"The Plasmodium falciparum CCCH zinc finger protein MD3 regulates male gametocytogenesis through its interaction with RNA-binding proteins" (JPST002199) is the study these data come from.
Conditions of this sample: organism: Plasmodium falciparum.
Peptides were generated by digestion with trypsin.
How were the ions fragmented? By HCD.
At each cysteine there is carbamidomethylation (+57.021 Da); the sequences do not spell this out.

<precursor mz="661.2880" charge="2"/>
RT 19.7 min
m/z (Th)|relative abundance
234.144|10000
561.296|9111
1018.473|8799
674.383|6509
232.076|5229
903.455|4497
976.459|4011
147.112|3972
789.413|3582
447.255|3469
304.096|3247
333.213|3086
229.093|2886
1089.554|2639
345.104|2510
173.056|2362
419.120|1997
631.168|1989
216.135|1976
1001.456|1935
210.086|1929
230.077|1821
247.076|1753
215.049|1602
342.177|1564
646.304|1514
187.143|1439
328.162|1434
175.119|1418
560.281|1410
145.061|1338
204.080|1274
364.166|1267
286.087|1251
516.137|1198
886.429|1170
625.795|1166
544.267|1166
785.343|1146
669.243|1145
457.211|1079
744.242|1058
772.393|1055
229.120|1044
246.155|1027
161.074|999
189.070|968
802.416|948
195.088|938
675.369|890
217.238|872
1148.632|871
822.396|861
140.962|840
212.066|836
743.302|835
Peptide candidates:
* DGMDNDINNVSK - very high
PTMs: none
Precursor error: -0.1 ppm
Cleavages seen: 10 of 11
Order not fixed by the main ion series: D1-G2
Fragment ions:
y1: 147.112
y2: 234.144
y3: 333.213
y4: 447.255
y5: 561.296
y6: 674.383
y7: 789.413
y8: 903.455
y9: 1018.473
b2: 173.056
b3: 304.096
b4: 419.120
y2-H2O: 216.135
y5-NH3: 544.267
y7-NH3: 772.393
y8-NH3: 886.429
y9-NH3: 1001.456
b3-H2O: 286.087
b5-NH3: 516.137
b6-NH3: 631.168
b7-NH3: 744.242
a2: 145.061
internal GM-CO: 161.074
internal GM: 189.070
internal NN: 229.093
internal DI: 229.120
internal DN: 230.077
internal MD: 247.076
internal NNV: 328.162
internal INN: 342.177
internal DND: 345.104